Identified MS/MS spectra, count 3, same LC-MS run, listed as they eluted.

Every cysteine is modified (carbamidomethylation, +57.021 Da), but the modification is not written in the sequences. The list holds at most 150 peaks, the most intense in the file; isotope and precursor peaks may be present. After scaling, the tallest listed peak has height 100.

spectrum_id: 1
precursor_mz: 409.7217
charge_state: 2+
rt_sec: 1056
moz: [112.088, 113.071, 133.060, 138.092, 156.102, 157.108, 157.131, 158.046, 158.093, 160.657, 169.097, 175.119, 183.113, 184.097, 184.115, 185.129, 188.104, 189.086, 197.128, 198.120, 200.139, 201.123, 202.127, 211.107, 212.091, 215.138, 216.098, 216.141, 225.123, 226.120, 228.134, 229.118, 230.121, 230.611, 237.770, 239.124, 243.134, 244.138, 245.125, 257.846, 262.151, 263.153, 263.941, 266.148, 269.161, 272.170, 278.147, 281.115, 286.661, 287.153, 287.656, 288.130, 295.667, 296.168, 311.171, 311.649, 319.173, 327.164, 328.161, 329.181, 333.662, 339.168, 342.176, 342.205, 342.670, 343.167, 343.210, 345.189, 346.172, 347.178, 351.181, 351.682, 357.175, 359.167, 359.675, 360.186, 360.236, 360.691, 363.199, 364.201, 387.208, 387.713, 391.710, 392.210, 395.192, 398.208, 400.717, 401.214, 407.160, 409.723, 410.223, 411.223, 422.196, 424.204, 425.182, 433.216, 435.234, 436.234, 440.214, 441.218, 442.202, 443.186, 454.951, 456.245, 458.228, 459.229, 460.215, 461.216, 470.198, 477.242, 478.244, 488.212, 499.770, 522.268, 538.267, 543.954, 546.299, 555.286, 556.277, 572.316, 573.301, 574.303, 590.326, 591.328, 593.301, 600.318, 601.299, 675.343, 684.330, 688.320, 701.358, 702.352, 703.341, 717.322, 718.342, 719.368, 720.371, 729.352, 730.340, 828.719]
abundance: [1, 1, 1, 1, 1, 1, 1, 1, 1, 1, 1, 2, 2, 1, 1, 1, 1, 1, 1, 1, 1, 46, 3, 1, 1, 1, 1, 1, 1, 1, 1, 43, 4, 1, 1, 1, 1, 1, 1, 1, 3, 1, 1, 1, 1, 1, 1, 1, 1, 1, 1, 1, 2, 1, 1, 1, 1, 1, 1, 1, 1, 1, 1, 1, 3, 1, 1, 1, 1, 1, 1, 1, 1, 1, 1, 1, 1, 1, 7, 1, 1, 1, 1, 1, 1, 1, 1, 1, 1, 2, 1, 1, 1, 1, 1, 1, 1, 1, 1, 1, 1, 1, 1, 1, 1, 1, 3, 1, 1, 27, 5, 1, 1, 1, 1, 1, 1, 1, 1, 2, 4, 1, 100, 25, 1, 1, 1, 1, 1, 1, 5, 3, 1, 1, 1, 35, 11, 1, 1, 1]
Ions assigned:
- 175.119: y1
- 262.151: y2
- 363.199: y3
- 477.242: y4
- 239.124: y4^2+
- 590.326: y5
- 295.667: y5^2+
- 719.368: y6
- 360.186: y6^2+
- 229.118: b2
- 342.205: b3
- 456.245: b4
- 157.108: y1-H2O
- 158.093: y1-NH3
- 244.138: y2-H2O
- 245.125: y2-NH3
- 345.189: y3-H2O
- 346.172: y3-NH3
- 459.229: y4-H2O
- 460.215: y4-NH3
- 230.611: y4-NH3^2+
- 572.316: y5-H2O
- 573.301: y5-NH3
- 286.661: y5-H2O^2+
- 287.153: y5-NH3^2+
- 701.358: y6-H2O
- 351.181: y6-H2O^2+
- 211.107: b2-H2O
- 201.123: a2
- 400.717: parent-H2O^2+
- 401.214: parent-NH3^2+
- 409.723: parent^2+
- 188.104: internal-NT-CO
- 189.086: internal-TS
- 200.139: internal-LN-CO
- 215.138: internal-EL-CO
- 216.098: internal-NT
- 225.123: internal-EL-H2O
- 228.134: internal-LN
- 243.134: internal-EL
- 311.171: internal-LNT-H2O
- 329.181: internal-LNT
- 339.168: internal-ELN-H2O
- 357.175: internal-ELN
- 112.088: imm(R-NH3)
- 202.127: a2 isotope
- 216.141: internal-EL-CO isotope
- 230.121: b2 isotope
- 263.153: y2 isotope
- 287.656: y5-NH3^2+ isotope
- 296.168: y5^2+ isotope
- 343.210: b3 isotope
- 347.178: y3-NH3 isotope
- 351.682: y6-H2O^2+ isotope
- 360.691: y6^2+ isotope
- 364.201: y3 isotope
- 410.223: parent^2+ isotope
- 461.216: y4-NH3 isotope
- 478.244: y4 isotope
- 574.303: y5-NH3 isotope
- 591.328: y5 isotope
- 720.371: y6 isotope
Call: VELNTSR
Match probability: 0.99
Monoisotopic mass: 817.4294 Da | Error: -0.7 ppm

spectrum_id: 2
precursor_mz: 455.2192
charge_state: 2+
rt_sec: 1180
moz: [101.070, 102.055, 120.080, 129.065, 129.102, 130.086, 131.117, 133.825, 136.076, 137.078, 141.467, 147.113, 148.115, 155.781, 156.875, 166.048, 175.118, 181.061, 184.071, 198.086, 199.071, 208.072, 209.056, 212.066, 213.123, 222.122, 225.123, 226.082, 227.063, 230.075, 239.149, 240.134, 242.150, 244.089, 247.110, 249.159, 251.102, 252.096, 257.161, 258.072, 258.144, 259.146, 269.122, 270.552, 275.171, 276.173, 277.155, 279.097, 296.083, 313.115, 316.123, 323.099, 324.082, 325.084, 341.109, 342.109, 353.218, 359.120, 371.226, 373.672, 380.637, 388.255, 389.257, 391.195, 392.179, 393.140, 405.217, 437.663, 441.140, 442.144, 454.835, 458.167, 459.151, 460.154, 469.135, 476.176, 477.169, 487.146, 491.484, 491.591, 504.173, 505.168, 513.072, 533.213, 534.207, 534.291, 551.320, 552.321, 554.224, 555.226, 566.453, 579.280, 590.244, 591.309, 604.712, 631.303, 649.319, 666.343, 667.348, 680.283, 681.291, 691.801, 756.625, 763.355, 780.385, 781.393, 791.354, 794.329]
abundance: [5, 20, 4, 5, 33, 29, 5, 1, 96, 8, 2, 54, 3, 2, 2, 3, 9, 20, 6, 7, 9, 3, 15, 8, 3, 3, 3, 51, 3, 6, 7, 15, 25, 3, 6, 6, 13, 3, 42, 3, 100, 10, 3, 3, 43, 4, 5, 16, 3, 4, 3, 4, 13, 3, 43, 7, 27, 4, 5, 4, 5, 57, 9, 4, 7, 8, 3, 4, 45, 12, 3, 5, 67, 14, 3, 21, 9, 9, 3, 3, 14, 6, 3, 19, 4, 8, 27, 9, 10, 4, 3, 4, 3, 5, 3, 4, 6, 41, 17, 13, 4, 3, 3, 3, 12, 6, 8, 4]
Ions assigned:
- 147.113: y1
- 275.171: y2
- 388.255: y3
- 551.320: y4
- 666.343: y5
- 780.385: y6
- 244.089: b2
- 359.120: b3
- 129.102: y1-H2O
- 130.086: y1-NH3
- 257.161: y2-H2O
- 258.144: y2-NH3
- 371.226: y3-NH3
- 534.291: y4-NH3
- 649.319: y5-NH3
- 763.355: y6-NH3
- 226.082: b2-H2O
- 227.063: b2-NH3
- 341.109: b3-H2O
- 504.173: b4-H2O
- 102.055: a1
- 230.075: internal-ND
- 242.150: internal-LQ
- 249.159: internal-YL-CO
- 251.102: internal-DY-CO
- 277.155: internal-YL
- 279.097: internal-DY
- 392.179: internal-DYL
- 393.140: internal-NDY
- 101.070: imm(Q)
- 136.076: imm(Y)
- 137.078: imm(Y) isotope
- 148.115: y1 isotope
- 259.146: y2-NH3 isotope
- 276.173: y2 isotope
- 342.109: b3-H2O isotope
- 389.257: y3 isotope
- 552.321: y4 isotope
- 667.348: y5 isotope
- 781.393: y6 isotope
Call: ENDYLQK
Match probability: 0.99
Monoisotopic mass: 908.4240 Da | Error: -0.1 ppm

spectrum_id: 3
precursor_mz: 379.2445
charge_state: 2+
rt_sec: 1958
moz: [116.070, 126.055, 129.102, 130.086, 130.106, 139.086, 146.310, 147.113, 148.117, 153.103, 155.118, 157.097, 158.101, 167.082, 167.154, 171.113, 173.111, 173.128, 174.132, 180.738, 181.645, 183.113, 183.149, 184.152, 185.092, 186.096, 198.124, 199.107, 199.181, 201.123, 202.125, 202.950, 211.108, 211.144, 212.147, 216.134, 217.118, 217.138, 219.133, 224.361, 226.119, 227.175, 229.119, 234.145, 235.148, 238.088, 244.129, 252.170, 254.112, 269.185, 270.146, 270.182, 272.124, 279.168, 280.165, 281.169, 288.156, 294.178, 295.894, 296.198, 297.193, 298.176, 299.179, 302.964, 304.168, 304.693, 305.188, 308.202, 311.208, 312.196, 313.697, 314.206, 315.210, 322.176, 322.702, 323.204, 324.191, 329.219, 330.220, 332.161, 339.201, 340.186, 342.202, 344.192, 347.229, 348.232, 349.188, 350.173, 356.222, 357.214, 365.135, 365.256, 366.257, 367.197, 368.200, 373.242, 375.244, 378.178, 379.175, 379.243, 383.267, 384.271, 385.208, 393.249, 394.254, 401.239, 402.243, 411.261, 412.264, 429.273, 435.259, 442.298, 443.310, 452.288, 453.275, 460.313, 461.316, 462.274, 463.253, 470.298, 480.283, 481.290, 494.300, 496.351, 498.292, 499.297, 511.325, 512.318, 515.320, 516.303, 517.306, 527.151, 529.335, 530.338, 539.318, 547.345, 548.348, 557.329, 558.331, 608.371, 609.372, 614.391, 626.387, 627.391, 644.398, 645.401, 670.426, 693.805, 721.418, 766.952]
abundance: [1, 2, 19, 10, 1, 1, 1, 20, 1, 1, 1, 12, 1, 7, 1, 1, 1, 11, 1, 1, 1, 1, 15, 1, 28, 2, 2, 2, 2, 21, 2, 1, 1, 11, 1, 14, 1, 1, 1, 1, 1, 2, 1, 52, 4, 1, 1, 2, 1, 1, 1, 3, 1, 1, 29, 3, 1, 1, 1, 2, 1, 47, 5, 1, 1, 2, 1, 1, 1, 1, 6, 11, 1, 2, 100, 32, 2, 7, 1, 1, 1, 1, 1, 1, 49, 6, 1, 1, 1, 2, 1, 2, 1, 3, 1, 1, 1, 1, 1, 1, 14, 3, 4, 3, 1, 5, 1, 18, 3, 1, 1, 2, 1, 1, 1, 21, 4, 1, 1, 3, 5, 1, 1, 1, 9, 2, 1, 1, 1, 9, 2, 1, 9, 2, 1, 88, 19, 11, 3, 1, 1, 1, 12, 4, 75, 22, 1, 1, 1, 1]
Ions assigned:
- 147.113: y1
- 234.145: y2
- 347.229: y3
- 460.313: y4
- 547.345: y5
- 644.398: y6
- 322.702: y6^2+
- 211.144: b2
- 298.176: b3
- 411.261: b4
- 129.102: y1-H2O
- 130.086: y1-NH3
- 216.134: y2-H2O
- 217.118: y2-NH3
- 329.219: y3-H2O
- 442.298: y4-H2O
- 529.335: y5-H2O
- 626.387: y6-H2O
- 313.697: y6-H2O^2+
- 280.165: b3-H2O
- 393.249: b4-H2O
- 183.149: a2
- 270.182: a3
- 383.267: a4
- 379.243: parent^2+
- 157.097: internal-PS-CO
- 167.082: internal-PS-H2O
- 173.128: internal-SI-CO
- 183.113: internal-SI-H2O
- 185.092: internal-PS
- 199.181: internal-IL-CO
- 201.123: internal-SI
- 227.175: internal-IL
- 296.198: internal-SIL-H2O
- 314.206: internal-SIL
- 401.239: internal-SILS
- 498.292: internal-PSILS
- 130.106: y1-H2O isotope
- 148.117: y1 isotope
- 158.101: internal-PS-CO isotope
- 174.132: internal-SI-CO isotope
- 184.152: a2 isotope
- 186.096: internal-PS isotope
- 202.125: internal-SI isotope
- 212.147: b2 isotope
- 217.138: y2-H2O isotope
- 235.148: y2 isotope
- 281.169: b3-H2O isotope
- 299.179: b3 isotope
- 315.210: internal-SIL isotope
- 323.204: y6^2+ isotope
- 330.220: y3-H2O isotope
- 348.232: y3 isotope
- 384.271: a4 isotope
- 394.254: b4-H2O isotope
- 402.243: internal-SILS isotope
- 412.264: b4 isotope
- 461.316: y4 isotope
- 499.297: internal-PSILS isotope
- 530.338: y5-H2O isotope
- 548.348: y5 isotope
- 627.391: y6-H2O isotope
- 645.401: y6 isotope
Call: LPSILSK
Match probability: 0.99
Monoisotopic mass: 756.4745 Da | Error: -0.1 ppm

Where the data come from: Conditions of this sample: run type: standard. Fragmentation used: HCD. Source: synthetic peptides.